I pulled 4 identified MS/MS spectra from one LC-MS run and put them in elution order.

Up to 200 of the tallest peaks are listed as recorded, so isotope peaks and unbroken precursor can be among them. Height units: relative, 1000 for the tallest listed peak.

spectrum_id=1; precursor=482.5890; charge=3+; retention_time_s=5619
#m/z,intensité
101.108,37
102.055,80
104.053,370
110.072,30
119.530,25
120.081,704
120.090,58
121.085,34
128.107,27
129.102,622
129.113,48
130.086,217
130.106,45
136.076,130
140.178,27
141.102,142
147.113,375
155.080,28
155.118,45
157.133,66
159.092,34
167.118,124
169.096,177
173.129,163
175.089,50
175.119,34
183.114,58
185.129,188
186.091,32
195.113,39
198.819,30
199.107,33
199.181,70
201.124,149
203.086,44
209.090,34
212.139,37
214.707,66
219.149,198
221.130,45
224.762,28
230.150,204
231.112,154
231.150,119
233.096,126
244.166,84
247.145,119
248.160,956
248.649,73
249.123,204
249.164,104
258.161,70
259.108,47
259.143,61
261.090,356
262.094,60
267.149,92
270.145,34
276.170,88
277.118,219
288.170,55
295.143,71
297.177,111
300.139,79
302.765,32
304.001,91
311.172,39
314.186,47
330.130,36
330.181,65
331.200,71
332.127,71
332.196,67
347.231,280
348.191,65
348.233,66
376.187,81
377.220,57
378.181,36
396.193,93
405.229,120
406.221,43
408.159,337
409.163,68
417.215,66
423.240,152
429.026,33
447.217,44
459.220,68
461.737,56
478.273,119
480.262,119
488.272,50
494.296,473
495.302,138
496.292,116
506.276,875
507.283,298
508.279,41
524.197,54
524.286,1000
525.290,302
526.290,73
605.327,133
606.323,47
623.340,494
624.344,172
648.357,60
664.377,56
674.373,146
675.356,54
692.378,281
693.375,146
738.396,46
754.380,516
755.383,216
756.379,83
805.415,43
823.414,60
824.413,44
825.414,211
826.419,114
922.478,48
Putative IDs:
1. KFFTPAMEFVTK | 99%
Annotation: 101.108 [a1], 102.055 [imm(E)], 104.053 [imm(M)], 120.081 [imm(F)], 121.085 [imm(F) iso1], 129.102 [y1-H2O], 130.086 [y1-NH3], 130.106 [y1-H2O iso1], 141.102 [int. PA-CO], 147.113 [y1], 169.096 [int. PA], 173.129 [int. VT-CO], 175.089 [int. AM-CO], 183.114 [int. VT-H2O], 199.107 [int. TP], 201.124 [int. VT], 203.086 [int. AM], 219.149 [int. FV-CO], 221.130 [int. FT-CO], 230.150 [y2-H2O], 231.112 [int. FT-H2O], 233.096 [int. ME-CO], 247.145 [int. FV], 248.160 [y2], 249.123 [int. FT], 249.164 [y2 iso1], 258.161 [b2-H2O], 259.108 [int. EF-H2O], 259.143 [b2-NH3], 261.090 [int. ME], 262.094 [int. ME iso1], 267.149 [int. FF-CO], 270.145 [int. TPA], 276.170 [b2], 277.118 [int. EF], 295.143 [int. FF], 300.139 [int. PAM], 311.172 [b5 2+], 330.181 [int. FVT-H2O], 332.127 [int. AME], 347.231 [y3], 348.191 [int. FVT], 348.233 [y3 iso1], 376.187 [int. EFV], 378.181 [int. FFT-H2O], 396.193 [int. FFT], 405.229 [b3-H2O], 408.159 [int. MEF], 409.163 [int. MEF iso1], 417.215 [int. FTPA], 423.240 [b3], 461.737 [y8 2+], 494.296 [y4], 495.302 [y4 iso1], 496.292 [a4], 506.276 [b4-H2O], 507.283 [b4-H2O iso1], 524.286 [b4], 525.290 [b4 iso1], 526.290 [b4 iso2], 605.327 [y5-H2O], 623.340 [y5], 624.344 [y5 iso1], 664.377 [a6], 674.373 [b6-H2O], 675.356 [b6-NH3], 692.378 [b6], 693.375 [b6 iso1], 754.380 [y6], 755.383 [y6 iso1], 805.415 [b7-H2O], 823.414 [b7], 824.413 [b7 iso1], 825.414 [y7], 826.419 [y7 iso1], 922.478 [y8]

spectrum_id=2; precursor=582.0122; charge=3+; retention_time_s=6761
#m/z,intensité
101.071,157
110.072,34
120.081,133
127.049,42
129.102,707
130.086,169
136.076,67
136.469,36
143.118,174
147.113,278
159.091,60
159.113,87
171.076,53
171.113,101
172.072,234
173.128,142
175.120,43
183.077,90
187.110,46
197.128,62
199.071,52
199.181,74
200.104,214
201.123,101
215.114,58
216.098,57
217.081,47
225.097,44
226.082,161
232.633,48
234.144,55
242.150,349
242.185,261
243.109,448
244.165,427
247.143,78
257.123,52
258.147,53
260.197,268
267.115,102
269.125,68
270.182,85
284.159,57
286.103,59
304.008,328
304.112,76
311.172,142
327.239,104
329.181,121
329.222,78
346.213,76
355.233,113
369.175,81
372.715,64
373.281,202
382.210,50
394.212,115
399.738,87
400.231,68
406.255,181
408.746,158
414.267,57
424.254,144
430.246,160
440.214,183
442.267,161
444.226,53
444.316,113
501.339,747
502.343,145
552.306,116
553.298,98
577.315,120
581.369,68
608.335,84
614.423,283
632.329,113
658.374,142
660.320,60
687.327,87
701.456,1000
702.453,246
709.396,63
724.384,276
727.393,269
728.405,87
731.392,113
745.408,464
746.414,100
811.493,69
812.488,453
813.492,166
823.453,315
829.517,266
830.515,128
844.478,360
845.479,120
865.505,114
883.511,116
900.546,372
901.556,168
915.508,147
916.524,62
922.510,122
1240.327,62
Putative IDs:
1. LKLSTDSVAQSLGALIK | 99%
Annotation: 101.071 [imm(Q)], 129.102 [y1-H2O], 130.086 [y1-NH3], 143.118 [int. VA-CO], 147.113 [y1], 171.113 [int. VA], 173.128 [int. LS-CO], 199.071 [int. TD-H2O], 200.104 [int. AQ], 201.123 [int. LS], 216.098 [int. QS], 217.081 [int. TD], 242.150 [int. LGA], 242.185 [b2], 258.147 [int. SVA], 260.197 [y2], 286.103 [int. STD-H2O], 304.112 [int. STD], 311.172 [int. QSL-H2O], 329.181 [int. QSL], 355.233 [int. LGAL], 373.281 [y3], 406.255 [y8-H2O 2+], 442.267 [y9-NH3 2+], 444.316 [y4], 501.339 [y5], 502.343 [y5 iso1], 614.423 [y6], 658.374 [b6], 701.456 [y7], 702.453 [y7 iso1], 727.393 [b7-H2O], 745.408 [b7], 746.414 [b7 iso1], 811.493 [y8-H2O], 812.488 [y8-NH3], 813.492 [y8-NH3 iso1], 829.517 [y8], 830.515 [y8 iso1], 844.478 [b8], 845.479 [b8 iso1], 900.546 [y9], 901.556 [y9 iso1], 915.508 [b9]
Apparently also in the isolation window: NGAVVFFWPK, charge 2, m/z 582.81; its peaks: 172.072 [b2], 243.109 [b3], 244.165 [y2], 430.246 [y3], 577.315 [y4], 724.384 [y5], 823.453 [y6]

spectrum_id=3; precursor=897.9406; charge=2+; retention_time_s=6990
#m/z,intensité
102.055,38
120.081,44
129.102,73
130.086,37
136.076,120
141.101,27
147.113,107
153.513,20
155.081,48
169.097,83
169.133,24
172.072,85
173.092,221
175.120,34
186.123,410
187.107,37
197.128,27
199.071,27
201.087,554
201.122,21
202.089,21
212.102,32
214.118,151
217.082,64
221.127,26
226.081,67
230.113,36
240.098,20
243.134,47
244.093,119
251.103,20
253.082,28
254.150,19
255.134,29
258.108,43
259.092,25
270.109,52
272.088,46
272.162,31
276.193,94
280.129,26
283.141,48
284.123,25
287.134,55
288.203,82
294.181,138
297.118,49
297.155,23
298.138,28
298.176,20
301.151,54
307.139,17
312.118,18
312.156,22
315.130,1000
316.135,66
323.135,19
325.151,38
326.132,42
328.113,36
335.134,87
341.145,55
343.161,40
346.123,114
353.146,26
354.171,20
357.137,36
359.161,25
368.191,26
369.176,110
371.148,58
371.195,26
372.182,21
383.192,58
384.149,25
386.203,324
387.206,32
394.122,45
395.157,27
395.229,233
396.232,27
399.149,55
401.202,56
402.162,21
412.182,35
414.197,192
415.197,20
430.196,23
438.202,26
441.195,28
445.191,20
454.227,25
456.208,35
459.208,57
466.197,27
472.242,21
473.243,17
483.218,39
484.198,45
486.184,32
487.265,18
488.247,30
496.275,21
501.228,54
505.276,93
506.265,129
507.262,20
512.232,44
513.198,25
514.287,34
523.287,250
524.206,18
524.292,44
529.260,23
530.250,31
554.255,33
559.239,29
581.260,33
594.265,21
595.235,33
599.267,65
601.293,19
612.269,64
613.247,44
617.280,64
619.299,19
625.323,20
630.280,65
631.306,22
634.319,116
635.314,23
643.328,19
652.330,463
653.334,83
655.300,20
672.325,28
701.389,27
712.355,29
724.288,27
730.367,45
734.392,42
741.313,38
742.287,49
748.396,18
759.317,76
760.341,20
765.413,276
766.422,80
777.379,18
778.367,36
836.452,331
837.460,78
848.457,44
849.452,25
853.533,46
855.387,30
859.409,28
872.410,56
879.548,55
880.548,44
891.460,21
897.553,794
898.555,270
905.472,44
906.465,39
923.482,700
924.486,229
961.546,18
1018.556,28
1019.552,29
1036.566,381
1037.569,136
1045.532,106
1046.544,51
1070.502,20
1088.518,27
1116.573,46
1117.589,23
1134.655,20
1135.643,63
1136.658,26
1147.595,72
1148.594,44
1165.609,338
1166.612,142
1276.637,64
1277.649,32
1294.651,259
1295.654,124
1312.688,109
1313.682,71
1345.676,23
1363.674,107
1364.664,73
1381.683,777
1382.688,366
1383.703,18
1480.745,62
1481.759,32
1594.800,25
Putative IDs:
1. AENVSEELSAIEQTFK | 99%
Annotation: 102.055 [imm(E)], 120.081 [imm(F)], 129.102 [y1-H2O], 130.086 [y1-NH3], 147.113 [y1], 169.097 [int. VS-H2O], 173.092 [a2], 186.123 [int. NV-CO], 187.107 [int. VS], 199.071 [int. SE-H2O], 201.087 [b2], 201.122 [int. LS], 202.089 [b2 iso1], 212.102 [int. QT-H2O], 214.118 [int. NV], 217.082 [int. SE], 226.081 [int. EN-H2O], 230.113 [int. QT], 240.098 [int. EQ-H2O], 243.134 [int. EL], 244.093 [int. EN], 254.150 [int. LSA-H2O], 258.108 [int. EQ], 259.092 [int. EE], 272.162 [int. LSA], 283.141 [int. NVS-H2O], 287.134 [a3], 294.181 [y2], 297.118 [b3-H2O], 301.151 [int. NVS], 315.130 [b3], 316.135 [b3 iso1], 325.151 [int. ENV-H2O], 328.113 [int. SEE-H2O], 343.161 [int. ENV], 346.123 [int. SEE], 371.195 [int. IEQ], 386.203 [a4], 387.206 [a4 iso1], 395.229 [y3], 396.232 [y3 iso1], 401.202 [int. ELSA], 414.197 [b4], 415.197 [b4 iso1], 430.196 [int. ENVS], 445.191 [int. VSEE], 459.208 [int. SEEL], 472.242 [int. IEQT], 483.218 [b5-H2O], 484.198 [b5-NH3], 501.228 [b5], 505.276 [y4-H2O], 506.265 [y4-NH3], 523.287 [y4], 524.292 [y4 iso1], 613.247 [b6-NH3], 634.319 [y5-H2O], 652.330 [y5], 653.334 [y5 iso1], 742.287 [b7-NH3], 759.317 [b7], 765.413 [y6], 766.422 [y6 iso1], 836.452 [y7], 837.460 [y7 iso1], 905.472 [y8-H2O], 923.482 [y8], 924.486 [y8 iso1], 1018.556 [y9-H2O], 1019.552 [y9-H2O iso1], 1036.566 [y9], 1037.569 [y9 iso1], 1147.595 [y10-H2O], 1148.594 [y10-H2O iso1], 1165.609 [y10], 1166.612 [y10 iso1], 1276.637 [y11-H2O], 1277.649 [y11-H2O iso1], 1294.651 [y11], 1295.654 [y11 iso1], 1363.674 [y12-H2O], 1381.683 [y12], 1382.688 [y12 iso1], 1383.703 [y12 iso2], 1480.745 [y13], 1481.759 [y13 iso1], 1594.800 [y14]

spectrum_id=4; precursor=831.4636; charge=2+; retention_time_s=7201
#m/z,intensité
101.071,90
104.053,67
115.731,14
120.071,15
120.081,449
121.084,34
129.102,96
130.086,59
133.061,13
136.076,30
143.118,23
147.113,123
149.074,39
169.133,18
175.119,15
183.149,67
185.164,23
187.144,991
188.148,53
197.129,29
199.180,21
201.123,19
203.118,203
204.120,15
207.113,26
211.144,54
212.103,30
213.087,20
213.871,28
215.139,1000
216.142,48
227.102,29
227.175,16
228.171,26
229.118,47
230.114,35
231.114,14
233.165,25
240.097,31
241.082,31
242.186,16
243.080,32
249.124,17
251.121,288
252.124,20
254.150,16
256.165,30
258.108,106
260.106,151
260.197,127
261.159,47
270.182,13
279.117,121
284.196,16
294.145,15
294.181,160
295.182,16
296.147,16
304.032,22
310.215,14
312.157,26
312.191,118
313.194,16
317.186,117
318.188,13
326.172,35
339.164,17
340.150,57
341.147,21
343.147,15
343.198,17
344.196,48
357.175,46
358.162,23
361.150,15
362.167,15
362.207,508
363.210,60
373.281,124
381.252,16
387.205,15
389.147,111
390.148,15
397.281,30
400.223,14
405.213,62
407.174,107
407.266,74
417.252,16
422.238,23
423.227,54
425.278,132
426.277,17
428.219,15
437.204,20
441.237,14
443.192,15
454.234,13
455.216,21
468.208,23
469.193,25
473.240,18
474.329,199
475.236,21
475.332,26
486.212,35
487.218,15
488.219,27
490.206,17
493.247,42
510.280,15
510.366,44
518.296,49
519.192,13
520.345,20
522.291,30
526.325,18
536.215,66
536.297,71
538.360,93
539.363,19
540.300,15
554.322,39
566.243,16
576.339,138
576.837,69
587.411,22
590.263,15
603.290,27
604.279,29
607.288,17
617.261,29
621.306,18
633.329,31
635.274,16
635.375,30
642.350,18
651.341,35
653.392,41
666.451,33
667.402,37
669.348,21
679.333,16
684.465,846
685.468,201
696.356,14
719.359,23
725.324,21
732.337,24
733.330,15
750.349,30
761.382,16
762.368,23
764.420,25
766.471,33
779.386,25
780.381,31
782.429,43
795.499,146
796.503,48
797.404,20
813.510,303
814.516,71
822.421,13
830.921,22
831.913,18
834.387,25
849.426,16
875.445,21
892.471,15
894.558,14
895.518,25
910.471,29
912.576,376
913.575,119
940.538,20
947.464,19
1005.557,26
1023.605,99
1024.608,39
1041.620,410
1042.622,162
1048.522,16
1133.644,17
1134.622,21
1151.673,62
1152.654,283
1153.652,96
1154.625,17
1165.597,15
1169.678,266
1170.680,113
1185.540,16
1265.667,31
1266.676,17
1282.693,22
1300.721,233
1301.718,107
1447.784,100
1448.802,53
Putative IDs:
1. TLFMQEVEPLTLLK | 99%
Annotation: 101.071 [imm(Q)], 104.053 [imm(M)], 120.081 [imm(F)], 121.084 [imm(F) iso1], 129.102 [y1-H2O], 130.086 [y1-NH3], 147.113 [y1], 183.149 [int. PL-CO], 187.144 [a2], 188.148 [a2 iso1], 197.129 [b2-H2O], 199.180 [int. LL-CO], 201.123 [int. EV-CO], 211.144 [int. PL], 215.139 [b2], 216.142 [b2 iso1], 227.102 [int. EP], 227.175 [int. LL], 229.118 [int. EV], 230.114 [int. QE-CO], 233.165 [int. LF-CO], 240.097 [int. QE-H2O], 242.186 [y2-H2O], 251.121 [int. FM-CO], 252.124 [int. FM-CO iso1], 258.108 [int. QE], 260.106 [int. MQ], 260.197 [y2], 261.159 [int. LF], 279.117 [int. FM], 294.181 [int. PLT-H2O], 295.182 [int. PLT-H2O iso1], 312.191 [int. PLT], 313.194 [int. PLT iso1], 326.172 [int. VEP], 339.164 [int. QEV-H2O], 340.150 [int. EVE-H2O], 344.196 [b3-H2O], 357.175 [int. QEV], 358.162 [int. EVE], 362.207 [b3], 363.210 [b3 iso1], 373.281 [y3], 389.147 [int. MQE], 390.148 [int. MQE iso1], 407.174 [int. FMQ], 425.278 [int. PLTL], 426.277 [int. PLTL iso1], 441.237 [int. EPLT], 455.216 [int. EVEP], 474.329 [y4], 475.236 [b4-H2O], 475.332 [y4 iso1], 488.219 [int. MQEV], 493.247 [b4], 536.215 [int. FMQE], 538.360 [int. PLTLL], 539.363 [int. PLTLL iso1], 576.339 [y10-H2O 2+], 576.837 [y10-H2O 2+ iso1], 587.411 [y5], 603.290 [b5-H2O], 604.279 [b5-NH3], 621.306 [b5], 642.350 [y11-NH3 2+], 666.451 [y6-H2O], 684.465 [y6], 685.468 [y6 iso1], 732.337 [b6-H2O], 750.349 [b6], 795.499 [y7-H2O], 796.503 [y7-H2O iso1], 813.510 [y7], 814.516 [y7 iso1], 894.558 [y8-H2O], 912.576 [y8], 913.575 [y8 iso1], 1023.605 [y9-H2O], 1024.608 [y9-H2O iso1], 1041.620 [y9], 1042.622 [y9 iso1], 1151.673 [y10-H2O], 1152.654 [y10-NH3], 1153.652 [y10-NH3 iso1], 1169.678 [y10], 1170.680 [y10 iso1], 1300.721 [y11], 1301.718 [y11 iso1], 1447.784 [y12]

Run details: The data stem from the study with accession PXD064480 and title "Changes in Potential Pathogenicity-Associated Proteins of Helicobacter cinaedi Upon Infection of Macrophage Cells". In terms of species, the sample is from Helicobacter cinaedi CCUG 18818 = ATCC BAA-847. Sample conditions: strain: ATCC BAA-847. Cleaved with trypsin. The mass spectrometer used for acquisition was Q Exactive HF.